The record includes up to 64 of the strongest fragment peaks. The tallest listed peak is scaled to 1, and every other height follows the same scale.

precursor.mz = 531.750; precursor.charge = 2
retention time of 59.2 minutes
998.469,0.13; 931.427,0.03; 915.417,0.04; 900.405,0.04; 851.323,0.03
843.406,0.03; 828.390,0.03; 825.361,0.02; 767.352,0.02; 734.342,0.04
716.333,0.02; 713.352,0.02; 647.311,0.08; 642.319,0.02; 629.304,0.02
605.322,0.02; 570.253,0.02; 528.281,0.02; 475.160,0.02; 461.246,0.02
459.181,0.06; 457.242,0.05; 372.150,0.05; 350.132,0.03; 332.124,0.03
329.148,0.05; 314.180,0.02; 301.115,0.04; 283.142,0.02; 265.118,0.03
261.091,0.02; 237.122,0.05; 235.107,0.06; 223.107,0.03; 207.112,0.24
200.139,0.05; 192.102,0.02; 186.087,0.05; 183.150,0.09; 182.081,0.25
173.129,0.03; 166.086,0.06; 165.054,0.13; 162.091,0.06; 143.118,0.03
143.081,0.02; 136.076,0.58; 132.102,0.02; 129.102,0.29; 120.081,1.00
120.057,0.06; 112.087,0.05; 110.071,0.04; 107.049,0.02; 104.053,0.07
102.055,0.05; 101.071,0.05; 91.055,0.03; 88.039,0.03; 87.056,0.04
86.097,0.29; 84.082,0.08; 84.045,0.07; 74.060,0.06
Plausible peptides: {"FSDANAKFY": 0.99}
PTMs: none
Monoisotopic mass: 1061.4818 Da
Cleavages seen: 8 of 8
Taxon: Homo sapiens
Precursor neutral mass: 1061.485 Da
Stretches of unproven order: none
Peak labels:
84.082 K-NH3 immonium
87.056 N immonium
88.039 D immonium
120.081 F immonium
136.076 Y immonium
182.081 y(1)
186.087 int AN
200.139 int AK
207.112 a(2)
235.107 b(2)
301.115 int DAN
314.180 int NAK
329.148 y(2)
332.124 b(3)-H2O
350.132 b(3)
372.150 int DANA
457.242 y(3)
461.246 int NAKF
528.281 y(4)
642.319 y(5)
713.352 y(6)
716.333 b(7)-H2O
734.342 b(7)
828.390 y(7)
915.417 y(8)

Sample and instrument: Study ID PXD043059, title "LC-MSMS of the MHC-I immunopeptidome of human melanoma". The analysed material came from Homo sapiens. Recorded for this sample: extract: MHC class I immunoprecipitated peptides. The samples were not digested with a protease. The spectra were recorded on orbitrap.